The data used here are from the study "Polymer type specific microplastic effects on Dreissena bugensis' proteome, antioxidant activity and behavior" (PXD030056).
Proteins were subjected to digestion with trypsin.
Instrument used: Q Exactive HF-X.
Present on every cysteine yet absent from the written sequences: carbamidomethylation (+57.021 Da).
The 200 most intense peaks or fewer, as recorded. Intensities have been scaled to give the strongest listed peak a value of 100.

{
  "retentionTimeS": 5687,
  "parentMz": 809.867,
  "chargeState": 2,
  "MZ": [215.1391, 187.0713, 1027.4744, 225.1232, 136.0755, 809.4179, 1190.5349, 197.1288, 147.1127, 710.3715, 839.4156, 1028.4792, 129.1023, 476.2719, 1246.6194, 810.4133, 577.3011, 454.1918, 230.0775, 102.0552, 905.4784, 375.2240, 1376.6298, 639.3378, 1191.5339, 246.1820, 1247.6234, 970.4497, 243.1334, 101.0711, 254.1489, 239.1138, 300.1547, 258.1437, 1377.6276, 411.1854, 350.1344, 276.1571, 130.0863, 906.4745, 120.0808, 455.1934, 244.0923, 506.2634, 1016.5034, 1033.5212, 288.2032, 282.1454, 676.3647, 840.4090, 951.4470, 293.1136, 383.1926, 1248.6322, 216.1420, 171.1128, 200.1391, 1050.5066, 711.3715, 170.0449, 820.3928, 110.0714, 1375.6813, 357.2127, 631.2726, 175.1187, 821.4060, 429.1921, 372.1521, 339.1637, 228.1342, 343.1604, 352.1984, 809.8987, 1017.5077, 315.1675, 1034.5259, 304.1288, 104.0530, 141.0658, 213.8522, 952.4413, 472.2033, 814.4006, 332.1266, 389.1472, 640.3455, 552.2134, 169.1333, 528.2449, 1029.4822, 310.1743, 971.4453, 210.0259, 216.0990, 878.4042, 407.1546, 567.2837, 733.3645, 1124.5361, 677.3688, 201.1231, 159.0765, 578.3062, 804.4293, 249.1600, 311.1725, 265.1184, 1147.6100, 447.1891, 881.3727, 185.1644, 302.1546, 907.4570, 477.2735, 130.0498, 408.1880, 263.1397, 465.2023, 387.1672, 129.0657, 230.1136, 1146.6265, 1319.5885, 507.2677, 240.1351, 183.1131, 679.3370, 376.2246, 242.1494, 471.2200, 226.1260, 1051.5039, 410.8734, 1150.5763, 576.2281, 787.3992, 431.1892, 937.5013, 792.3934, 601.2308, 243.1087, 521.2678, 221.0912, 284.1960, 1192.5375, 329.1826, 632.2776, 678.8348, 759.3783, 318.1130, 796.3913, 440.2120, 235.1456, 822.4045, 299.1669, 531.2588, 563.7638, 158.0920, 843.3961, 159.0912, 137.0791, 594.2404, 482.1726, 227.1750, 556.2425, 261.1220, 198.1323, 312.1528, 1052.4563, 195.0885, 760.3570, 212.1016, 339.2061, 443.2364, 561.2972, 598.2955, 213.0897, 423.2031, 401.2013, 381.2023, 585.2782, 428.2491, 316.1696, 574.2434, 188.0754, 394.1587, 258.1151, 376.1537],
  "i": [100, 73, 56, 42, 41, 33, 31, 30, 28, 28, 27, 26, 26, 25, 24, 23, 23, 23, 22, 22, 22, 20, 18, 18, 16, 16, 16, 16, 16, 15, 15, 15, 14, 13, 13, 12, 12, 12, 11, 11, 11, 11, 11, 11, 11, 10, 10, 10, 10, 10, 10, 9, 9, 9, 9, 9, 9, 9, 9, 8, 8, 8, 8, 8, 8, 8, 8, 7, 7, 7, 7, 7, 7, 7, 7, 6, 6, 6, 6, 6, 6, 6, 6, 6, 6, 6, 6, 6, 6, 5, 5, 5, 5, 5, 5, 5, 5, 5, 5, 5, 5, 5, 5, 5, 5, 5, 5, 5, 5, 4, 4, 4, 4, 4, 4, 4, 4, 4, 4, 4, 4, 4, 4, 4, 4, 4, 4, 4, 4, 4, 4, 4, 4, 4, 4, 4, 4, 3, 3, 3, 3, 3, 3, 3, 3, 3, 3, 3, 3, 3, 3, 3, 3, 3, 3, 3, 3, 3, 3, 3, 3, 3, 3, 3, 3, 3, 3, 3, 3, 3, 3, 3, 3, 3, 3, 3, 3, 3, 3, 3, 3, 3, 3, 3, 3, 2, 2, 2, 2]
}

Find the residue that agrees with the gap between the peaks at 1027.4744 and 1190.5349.
The separation is 163.0605, consistent with tyrosine (Y) at residue mass 163.0633.

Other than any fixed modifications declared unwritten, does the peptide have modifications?
No, nothing to report.

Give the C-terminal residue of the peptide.
K, lysine.

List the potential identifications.
ELGEYGMEAYTEVK
Match confidence: 99%
Runners-up: none

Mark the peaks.
102.0552 a1, 104.0530 M immonium, 129.1023 y1-H2O, 130.0863 y1-NH3, 136.0755 Y immonium, 137.0791 Y immonium M+1, 147.1127 y1, 159.0765 internal-GE-CO, 171.1128 internal-LG, 187.0713 internal-GE, 188.0754 internal-GE M+1, 215.1391 a2, 216.1420 a2 M+1, 221.0912 internal-YG, 225.1232 b2-H2O, 226.1260 b2-H2O M+1, 243.1334 b2, 246.1820 y2, 265.1184 internal-YT, 282.1454 b3-H2O, 293.1136 internal-EY, 300.1547 b3, 318.1130 internal-GME, 332.1266 internal-MEA, 350.1344 internal-GEY, 357.2127 y3-H2O, 375.2240 y3, 376.2246 y3 M+1, 389.1472 internal-GMEA, 394.1587 internal-YTE, 401.2013 a4, 407.1546 internal-GEYG, 411.1854 b4-H2O, 429.1921 b4, 476.2719 y4, 477.2735 y4 M+1, 574.2434 b5-H2O, 631.2726 b6-H2O, 632.2776 b6-H2O M+1, 639.3378 y5, 640.3455 y5 M+1, 710.3715 y6, 711.3715 y6 M+1, 821.4060 y7-H2O, 822.4045 y7-H2O M+1, 839.4156 y7, 970.4497 y8, 971.4453 y8 M+1, 1027.4744 y9, 1028.4792 y9 M+1, 1029.4822 y9 M+2, 1190.5349 y10, 1191.5339 y10 M+1, 1192.5375 y10 M+2, 1319.5885 y11

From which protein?
aldehyde dehydrogenase (NAD(+)) (DPMN_103504, A0A9D4HA63, Dreissena polymorpha), residues 496 to 509.

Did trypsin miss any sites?
Zero missed sites.